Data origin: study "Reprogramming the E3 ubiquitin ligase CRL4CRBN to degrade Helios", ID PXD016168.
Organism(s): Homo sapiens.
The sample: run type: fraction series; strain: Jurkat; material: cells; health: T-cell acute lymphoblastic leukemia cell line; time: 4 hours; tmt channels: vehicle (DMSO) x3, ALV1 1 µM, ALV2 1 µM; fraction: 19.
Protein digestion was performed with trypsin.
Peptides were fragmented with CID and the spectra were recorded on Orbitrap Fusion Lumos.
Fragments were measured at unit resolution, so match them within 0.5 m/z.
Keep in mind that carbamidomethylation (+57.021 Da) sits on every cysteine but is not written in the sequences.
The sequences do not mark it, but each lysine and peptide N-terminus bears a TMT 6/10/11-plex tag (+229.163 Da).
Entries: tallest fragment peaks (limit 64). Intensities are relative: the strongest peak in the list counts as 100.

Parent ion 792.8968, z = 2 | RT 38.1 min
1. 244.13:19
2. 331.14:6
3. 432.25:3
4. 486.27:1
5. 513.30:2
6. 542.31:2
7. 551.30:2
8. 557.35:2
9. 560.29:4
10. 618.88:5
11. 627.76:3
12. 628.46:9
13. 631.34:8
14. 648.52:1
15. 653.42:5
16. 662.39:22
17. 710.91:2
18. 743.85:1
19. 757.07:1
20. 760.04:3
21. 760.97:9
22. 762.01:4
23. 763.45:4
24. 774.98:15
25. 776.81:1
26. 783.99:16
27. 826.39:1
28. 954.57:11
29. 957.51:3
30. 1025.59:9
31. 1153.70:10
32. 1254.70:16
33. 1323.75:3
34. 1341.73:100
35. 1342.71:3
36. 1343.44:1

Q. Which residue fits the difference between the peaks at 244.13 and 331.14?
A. The distance between the peaks is 87.01, which fits the residue mass of serine (S), 87.03.

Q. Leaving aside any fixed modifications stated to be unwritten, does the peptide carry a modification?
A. Nope.

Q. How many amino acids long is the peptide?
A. Length: 12 residues.

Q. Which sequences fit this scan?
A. QQAAYYAQTSPQ
Chance of being right: 0.99

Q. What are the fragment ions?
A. 1341.73: b10; 244.13: y2; 783.99: prec-H2O^2+; 1254.70: b9; 954.57: b6; 1153.70: b8; 1025.59: b7; 628.46: b4; 631.34: y6; 331.14: y3; 560.29: y5; 763.45: a5; 1342.71: b10 13C; 957.51: y8; 1323.75: b10-H2O; 432.25: y4; 542.31: y5-H2O; 557.35: b3

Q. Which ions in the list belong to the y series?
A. y2, y3, y4, y5, y6 and y8.

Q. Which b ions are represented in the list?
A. b3, b4, b6, b7, b8, b9 and b10.